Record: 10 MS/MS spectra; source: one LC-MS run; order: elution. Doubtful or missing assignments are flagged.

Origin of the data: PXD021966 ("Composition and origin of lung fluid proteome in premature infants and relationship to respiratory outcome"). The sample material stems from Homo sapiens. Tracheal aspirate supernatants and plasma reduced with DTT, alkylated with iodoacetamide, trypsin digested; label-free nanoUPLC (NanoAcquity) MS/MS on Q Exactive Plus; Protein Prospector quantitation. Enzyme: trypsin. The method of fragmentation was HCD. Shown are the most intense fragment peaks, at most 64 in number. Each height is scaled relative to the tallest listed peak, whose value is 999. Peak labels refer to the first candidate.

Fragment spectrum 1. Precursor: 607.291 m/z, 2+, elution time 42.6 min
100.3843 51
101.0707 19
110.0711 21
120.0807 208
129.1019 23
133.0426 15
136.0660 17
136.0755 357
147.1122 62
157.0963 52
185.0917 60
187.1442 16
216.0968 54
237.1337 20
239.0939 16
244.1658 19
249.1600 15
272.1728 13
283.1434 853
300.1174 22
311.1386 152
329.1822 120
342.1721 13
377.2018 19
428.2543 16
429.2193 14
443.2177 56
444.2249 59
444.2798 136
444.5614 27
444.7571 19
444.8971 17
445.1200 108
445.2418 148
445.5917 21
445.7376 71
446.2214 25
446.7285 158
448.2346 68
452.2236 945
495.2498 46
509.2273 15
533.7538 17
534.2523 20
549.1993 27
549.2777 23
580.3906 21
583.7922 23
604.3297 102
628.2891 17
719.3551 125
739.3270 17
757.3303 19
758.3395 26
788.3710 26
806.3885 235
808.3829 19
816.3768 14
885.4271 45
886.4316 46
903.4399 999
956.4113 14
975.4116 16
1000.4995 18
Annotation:
903.4399  y9
452.2236  y9(2+)
283.1434  a2
136.0755  immonium Y
806.3885  y8
120.0807  immonium F
311.1386  b2
719.3551  y7
329.1822  int GVAT
604.3297  y6
448.2346  y4
147.1122  y1
185.0917  int PS
443.2177  y9-H2O(2+)
157.0963  int GV
886.4316  y9-H2O+i
885.4271  y9-H2O
788.3710  y8-H2O
129.1019  y1-H2O
300.1174  int PSD
534.2523  y10(2+)+i
377.2018  y3
533.7538  y10(2+)
Putative peptide: FYPSDGVATEK - near certain
Matched intensity: 76%; Source protein: Transketolase (TKT, P29401); Organism: Homo sapiens

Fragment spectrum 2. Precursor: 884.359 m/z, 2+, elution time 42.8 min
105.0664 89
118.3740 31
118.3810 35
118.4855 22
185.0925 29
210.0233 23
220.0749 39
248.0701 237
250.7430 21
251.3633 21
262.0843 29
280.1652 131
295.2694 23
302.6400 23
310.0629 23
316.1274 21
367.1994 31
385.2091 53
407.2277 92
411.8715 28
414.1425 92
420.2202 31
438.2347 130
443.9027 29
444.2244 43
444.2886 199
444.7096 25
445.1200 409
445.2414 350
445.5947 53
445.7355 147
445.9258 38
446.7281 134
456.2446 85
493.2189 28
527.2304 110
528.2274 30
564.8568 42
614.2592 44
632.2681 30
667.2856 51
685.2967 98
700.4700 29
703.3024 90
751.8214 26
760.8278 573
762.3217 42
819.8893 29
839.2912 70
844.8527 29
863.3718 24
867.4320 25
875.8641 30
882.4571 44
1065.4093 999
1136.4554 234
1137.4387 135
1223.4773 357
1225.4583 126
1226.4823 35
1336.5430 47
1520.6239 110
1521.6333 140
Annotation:
1065.4093  y9
760.8278  y14(2+)
1223.4773  y11
248.0701  b2
1136.4554  y10
1521.6333  y14+i
527.2304  b5-H2O
1520.6239  y14
685.2967  b7-H2O
414.1425  b4-H2O
703.3024  b7
456.2446  int PSLSA
385.2091  int PSLS
1336.5430  y12
614.2592  b6-H2O
220.0749  a2
632.2681  b6
185.0925  int PS
493.2189  y4
751.8214  y14-H2O(2+)
Putative peptide: SC[+57.0215]PSLSAPEGC[+57.0215]ESAC[+57.0215]R - very likely
Matched intensity: 53%; Source protein: IgGFc-binding protein (FCGBP, Q9Y6R7); Organism: Homo sapiens

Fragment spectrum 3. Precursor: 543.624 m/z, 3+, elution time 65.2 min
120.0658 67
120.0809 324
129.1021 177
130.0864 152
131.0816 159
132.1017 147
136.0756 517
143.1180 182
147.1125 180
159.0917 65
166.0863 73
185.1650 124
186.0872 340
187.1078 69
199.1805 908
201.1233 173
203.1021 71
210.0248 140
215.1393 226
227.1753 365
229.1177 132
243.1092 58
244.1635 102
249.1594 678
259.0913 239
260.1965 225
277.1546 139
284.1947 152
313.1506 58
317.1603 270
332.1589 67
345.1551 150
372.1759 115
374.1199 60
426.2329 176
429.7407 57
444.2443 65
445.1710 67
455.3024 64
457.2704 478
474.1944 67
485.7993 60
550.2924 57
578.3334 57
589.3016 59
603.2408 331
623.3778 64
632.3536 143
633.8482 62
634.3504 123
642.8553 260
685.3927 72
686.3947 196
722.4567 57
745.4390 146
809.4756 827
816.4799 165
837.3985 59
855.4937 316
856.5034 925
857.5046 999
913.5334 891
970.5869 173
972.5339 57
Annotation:
913.5334  y8
457.2704  y8(2+)
603.2408  b4
317.1603  a2
642.8553  y11(2+)
260.1965  y2
147.1125  y1
129.1021  y1-H2O
816.4799  y7
131.0816  a1
130.0864  y1-NH3
345.1551  b2
745.4390  y6
632.3536  y5
372.1759  int EEI
474.1944  b3
445.1710  int WEE
159.0917  immonium W
633.8482  y11-H2O(2+)
578.3334  y10(2+)
Putative peptide: [+57.0215]-TWEEIPALDKELK - likely

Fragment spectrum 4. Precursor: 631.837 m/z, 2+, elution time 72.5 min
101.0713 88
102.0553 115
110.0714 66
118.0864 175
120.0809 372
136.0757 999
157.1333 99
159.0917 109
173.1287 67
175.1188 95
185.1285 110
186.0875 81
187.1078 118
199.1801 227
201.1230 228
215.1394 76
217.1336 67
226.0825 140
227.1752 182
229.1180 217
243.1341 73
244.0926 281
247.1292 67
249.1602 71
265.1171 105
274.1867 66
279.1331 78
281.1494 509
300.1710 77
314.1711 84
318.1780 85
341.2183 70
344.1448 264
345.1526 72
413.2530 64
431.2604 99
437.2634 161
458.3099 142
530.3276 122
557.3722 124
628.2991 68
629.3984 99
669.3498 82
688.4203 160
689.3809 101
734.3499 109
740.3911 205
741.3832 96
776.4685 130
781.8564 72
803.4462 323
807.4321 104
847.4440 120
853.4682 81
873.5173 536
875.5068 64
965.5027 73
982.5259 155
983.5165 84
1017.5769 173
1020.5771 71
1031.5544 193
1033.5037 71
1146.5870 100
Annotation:
136.0757  immonium Y
281.1494  y2
199.1801  a2
740.3911  b7
227.1752  b2
118.0864  y1
982.5259  b9
102.0553  immonium E
101.0713  immonium Q
314.1711  int ALE
669.3498  b6
853.4682  b8
965.5027  b9-NH3
Putative peptide: LLQEGQALEYV - near certain
Matched intensity: 31%; Source protein: Complement factor B (CFB, P00751); Organism: Homo sapiens

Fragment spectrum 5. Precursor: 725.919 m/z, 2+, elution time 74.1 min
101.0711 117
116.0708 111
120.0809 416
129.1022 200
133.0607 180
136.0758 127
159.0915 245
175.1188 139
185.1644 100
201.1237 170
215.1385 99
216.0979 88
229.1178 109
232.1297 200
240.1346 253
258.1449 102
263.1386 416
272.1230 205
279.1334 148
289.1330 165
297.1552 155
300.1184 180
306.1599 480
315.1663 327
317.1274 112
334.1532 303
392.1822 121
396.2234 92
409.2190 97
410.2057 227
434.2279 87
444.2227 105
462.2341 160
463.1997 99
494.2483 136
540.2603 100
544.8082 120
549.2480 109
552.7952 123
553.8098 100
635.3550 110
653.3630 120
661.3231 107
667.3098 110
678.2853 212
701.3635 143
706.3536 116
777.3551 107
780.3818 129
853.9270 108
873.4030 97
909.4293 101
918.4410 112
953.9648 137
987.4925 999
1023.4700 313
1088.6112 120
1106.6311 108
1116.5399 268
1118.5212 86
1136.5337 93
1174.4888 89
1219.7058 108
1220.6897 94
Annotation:
240.1346  b2-H2O
232.1297  y2
133.0607  y1
653.3630  b7
544.8082  b12-H2O(2+)
1088.6112  b12-H2O
635.3550  b7-H2O
1106.6311  b12
1219.7058  b13
258.1449  b2
553.8098  b12(2+)
Putative peptide: EKPAGGIPVLGSLVN - very likely
Matched intensity: 14%; Source protein: BPI fold-containing family B member 1 (BPIFB1, Q8TDL5); Organism: Homo sapiens

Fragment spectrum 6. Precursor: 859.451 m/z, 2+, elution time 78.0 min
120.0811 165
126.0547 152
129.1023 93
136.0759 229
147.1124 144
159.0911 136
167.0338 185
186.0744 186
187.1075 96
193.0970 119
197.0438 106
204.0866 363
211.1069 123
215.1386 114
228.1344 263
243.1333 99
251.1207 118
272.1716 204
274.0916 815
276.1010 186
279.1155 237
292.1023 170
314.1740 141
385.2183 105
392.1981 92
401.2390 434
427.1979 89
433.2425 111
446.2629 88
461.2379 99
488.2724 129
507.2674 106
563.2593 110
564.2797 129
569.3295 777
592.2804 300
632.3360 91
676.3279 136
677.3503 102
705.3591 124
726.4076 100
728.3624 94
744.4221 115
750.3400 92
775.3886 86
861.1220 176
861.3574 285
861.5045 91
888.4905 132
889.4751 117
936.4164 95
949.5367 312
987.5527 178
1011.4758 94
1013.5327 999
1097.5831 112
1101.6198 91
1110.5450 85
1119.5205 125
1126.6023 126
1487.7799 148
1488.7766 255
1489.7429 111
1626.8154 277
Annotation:
1013.5327  y9
569.3295  y5
949.5367  y9-CH4SO
592.2804  b5
279.1155  b2
120.0811  immonium F
147.1124  y1
564.2797  a5
1126.6023  y10
705.3591  b6
251.1207  a2
507.2674  y9(2+)
461.2379  int FLEA
129.1023  y1-H2O
392.1981  b3
Putative peptide: MFLEAIPM[+15.9949]SIPPEVK - likely

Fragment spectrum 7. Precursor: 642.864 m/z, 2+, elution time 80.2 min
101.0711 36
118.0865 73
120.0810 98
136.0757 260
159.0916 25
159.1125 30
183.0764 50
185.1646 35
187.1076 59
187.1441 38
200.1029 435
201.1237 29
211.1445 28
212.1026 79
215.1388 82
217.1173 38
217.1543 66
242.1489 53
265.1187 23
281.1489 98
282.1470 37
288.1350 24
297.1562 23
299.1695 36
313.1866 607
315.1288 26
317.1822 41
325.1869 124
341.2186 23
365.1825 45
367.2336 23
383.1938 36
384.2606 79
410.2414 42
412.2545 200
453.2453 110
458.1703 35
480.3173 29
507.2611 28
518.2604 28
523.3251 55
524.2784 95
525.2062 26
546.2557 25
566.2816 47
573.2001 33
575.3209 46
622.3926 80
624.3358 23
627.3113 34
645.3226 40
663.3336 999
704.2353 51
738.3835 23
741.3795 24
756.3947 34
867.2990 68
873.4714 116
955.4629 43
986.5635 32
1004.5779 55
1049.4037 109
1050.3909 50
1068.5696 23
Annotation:
663.3336  y6
313.1866  b3
200.1029  b2
136.0757  immonium Y
412.2545  b4
873.4714  y8
281.1489  y2
622.3926  b6
384.2606  a4
118.0865  y1
1004.5779  b10
242.1489  int QL
183.0764  b2-NH3
566.2816  y5
645.3226  y6-H2O
282.1470  int PPS
383.1938  int PPST
101.0711  immonium Q
986.5635  b10-H2O
211.1445  int PL
546.2557  int PPSTY
341.2186  int QLV
265.1187  int TY
Putative peptide: AQLVPLPPSTYV - near certain
Matched intensity: 64%; Source protein: Alpha-2-HS-glycoprotein (AHSG, P02765); Organism: Homo sapiens

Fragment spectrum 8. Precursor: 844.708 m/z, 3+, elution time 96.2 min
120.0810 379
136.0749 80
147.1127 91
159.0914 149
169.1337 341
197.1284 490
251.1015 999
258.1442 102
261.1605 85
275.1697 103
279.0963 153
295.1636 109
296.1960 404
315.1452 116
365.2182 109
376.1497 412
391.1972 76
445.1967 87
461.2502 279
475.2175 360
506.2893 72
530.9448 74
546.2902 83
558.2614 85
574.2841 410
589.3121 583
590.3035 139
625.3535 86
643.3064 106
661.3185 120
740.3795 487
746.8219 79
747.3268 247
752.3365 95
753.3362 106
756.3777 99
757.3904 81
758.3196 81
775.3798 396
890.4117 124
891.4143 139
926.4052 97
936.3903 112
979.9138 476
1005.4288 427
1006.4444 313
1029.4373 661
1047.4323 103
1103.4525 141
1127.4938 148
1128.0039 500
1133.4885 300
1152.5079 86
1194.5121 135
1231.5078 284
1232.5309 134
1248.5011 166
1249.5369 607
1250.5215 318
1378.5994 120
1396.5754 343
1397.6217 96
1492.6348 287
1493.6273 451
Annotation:
251.1015  a2
1029.4373  y17(2+)
589.3121  y5
197.1284  int PV
979.9138  y16(2+)
1493.6273  y12+i
1005.4288  y8
376.1497  b3
574.2841  b5
296.1960  int PVV
775.3798  y6
120.0810  immonium F
475.2175  b4
169.1337  int PV-CO
1133.4885  y9
1492.6348  y12
1231.5078  y10-NH3
461.2502  y3
279.0963  b2
159.0914  immonium W
1127.4938  y19(2+)
891.4143  y7+i
890.4117  y7
661.3185  b6
315.1452  int WQ
936.3903  y15(2+)
295.1636  y5(2+)
643.3064  b6-H2O
275.1697  y2
258.1442  y2-NH3
756.3777  b7-H2O
147.1127  y1
546.2902  a5
136.0749  immonium Y
746.8219  y12(2+)
Putative peptide: DYPVVSIEDPFDQDDWGAWQK and a sodium ion in place of a proton (+21.982 Da), position not fixed by the fragments - very likely
Source protein: Alpha-enolase (ENO1, P06733); Organism: Homo sapiens

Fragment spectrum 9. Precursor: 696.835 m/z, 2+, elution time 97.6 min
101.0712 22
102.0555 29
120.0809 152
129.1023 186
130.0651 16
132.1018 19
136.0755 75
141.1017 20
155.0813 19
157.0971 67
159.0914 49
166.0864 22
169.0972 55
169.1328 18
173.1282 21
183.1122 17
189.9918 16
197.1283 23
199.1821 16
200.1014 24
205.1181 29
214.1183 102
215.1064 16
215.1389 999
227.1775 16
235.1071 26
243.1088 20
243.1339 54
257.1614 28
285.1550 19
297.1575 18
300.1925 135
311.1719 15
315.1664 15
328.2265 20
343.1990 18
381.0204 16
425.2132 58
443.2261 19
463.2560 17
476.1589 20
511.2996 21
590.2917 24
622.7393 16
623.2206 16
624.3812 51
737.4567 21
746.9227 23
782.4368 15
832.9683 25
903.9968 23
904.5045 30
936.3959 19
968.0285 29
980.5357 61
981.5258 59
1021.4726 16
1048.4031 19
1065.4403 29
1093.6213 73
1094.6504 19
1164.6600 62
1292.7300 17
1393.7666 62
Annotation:
215.1389  y2
120.0809  immonium F
425.2132  b4-H2O
243.1339  int EI
159.0914  immonium W
102.0555  immonium E
1065.4403  b8
590.2917  b5
197.1283  y2-H2O
101.0712  immonium Q
476.1589  int C[+57.0215]WE
243.1088  b2
328.2265  y3
1048.4031  b8-NH3
443.2261  b4
936.3959  b7
Putative peptide: NQSLFC[+57.0215]WEIPV - near certain
Matched intensity: 48%; Source protein: NPC intracellular cholesterol transporter 2 (NPC2, P61916); Organism: Homo sapiens

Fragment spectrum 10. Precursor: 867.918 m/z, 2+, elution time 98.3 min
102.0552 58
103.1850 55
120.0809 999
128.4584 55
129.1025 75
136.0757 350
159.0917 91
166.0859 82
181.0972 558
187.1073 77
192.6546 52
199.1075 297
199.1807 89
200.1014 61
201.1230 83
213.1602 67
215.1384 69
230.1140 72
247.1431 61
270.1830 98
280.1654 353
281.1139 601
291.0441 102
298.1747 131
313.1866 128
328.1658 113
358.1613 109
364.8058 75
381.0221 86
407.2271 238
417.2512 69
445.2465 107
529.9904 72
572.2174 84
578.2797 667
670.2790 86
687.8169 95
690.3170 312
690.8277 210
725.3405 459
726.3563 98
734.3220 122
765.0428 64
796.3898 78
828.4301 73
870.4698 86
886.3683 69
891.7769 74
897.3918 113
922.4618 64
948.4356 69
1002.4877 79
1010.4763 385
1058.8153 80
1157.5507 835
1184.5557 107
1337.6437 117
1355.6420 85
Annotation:
120.0809  immonium F
1157.5507  b9
578.2797  y5
281.1139  y2
181.0972  int PT-H2O
725.3405  y6
1010.4763  b8
280.1654  int PTV-H2O
136.0757  immonium Y
199.1075  int PT
298.1747  int PTV
734.3220  b6
1337.6437  b11-H2O
897.3918  b7
1355.6420  b11
201.1230  int TV
187.1073  a2
247.1431  int VF
102.0552  immonium E
Putative peptide: DVDKEFYLFPTVFD - very likely
Matched intensity: 63%; Source protein: Ceruloplasmin (CP, P00450); Organism: Homo sapiens